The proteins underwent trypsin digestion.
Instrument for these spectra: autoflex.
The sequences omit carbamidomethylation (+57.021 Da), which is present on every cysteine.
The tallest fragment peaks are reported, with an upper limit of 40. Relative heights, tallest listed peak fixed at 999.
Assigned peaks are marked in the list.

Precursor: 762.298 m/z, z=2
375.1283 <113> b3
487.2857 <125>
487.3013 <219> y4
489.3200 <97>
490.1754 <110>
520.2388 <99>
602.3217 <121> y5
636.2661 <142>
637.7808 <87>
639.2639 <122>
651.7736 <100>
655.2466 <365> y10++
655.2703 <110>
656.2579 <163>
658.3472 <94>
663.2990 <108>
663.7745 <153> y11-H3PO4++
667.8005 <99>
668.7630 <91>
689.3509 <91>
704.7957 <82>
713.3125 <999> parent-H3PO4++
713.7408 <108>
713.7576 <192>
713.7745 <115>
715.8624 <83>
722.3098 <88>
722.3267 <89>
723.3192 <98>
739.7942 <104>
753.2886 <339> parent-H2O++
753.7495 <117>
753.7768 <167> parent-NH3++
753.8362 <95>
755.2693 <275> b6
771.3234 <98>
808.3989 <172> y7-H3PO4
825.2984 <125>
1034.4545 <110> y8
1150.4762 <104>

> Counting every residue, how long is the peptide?
Number of residues: 12.

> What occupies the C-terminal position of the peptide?
R, arginine.

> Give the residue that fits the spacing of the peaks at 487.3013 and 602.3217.
The gap amounts to 115.0204; the matching residue is aspartate (D) at residue mass 115.0269.

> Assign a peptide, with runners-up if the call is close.
VDCDQHS(ph)DIAQR (firm, 99%)

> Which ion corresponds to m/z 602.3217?
m/z 602.3217 is y5: the last 5 residues (DIAQR), charge 1+.

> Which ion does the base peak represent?
At m/z 713.3125: parent-H3PO4++, corresponding to the whole peptide after loss of phosphoric acid.

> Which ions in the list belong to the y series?
y4, y5, y8 and y10.

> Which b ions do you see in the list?
b3 and b6.